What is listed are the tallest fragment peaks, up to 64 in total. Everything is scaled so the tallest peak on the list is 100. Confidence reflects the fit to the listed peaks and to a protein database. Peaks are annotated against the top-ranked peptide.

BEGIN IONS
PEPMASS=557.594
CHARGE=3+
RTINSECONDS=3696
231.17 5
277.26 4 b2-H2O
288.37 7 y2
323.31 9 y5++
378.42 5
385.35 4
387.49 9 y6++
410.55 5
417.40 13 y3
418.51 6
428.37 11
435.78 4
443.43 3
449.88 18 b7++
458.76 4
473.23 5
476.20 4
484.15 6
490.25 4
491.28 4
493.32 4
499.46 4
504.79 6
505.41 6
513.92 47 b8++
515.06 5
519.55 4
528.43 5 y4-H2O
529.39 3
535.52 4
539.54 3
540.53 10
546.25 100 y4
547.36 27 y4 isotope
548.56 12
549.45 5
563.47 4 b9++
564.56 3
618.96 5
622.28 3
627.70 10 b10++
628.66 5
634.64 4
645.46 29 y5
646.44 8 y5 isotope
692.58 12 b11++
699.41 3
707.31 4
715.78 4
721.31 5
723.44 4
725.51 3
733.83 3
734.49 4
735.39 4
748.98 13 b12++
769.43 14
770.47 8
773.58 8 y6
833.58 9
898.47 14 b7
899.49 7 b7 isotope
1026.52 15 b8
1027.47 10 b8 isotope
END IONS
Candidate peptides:
1) FM[Oxidation]DGFFHQVEEIR (confidence 99%)
Modified residues: oxidation on M2
Share of listed intensity explained: 62%
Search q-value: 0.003
From protein: Syntaxin-2 (Stx2, Q00262)
Species: Mus musculus
Order not shown by the fragments: F1-H7

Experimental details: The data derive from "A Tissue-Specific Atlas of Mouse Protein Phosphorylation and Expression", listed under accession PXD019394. The sample material stems from Mus musculus. Recorded for this sample: run type: fraction series; material: brain; extract: whole proteome, in-gel tryptic digest; fraction: 3. Digestion was done with trypsin. The measurements used LTQ Orbitrap as the mass spectrometer and CID for fragmentation. Low-resolution MS/MS; allow 0.5 m/z on fragment masses.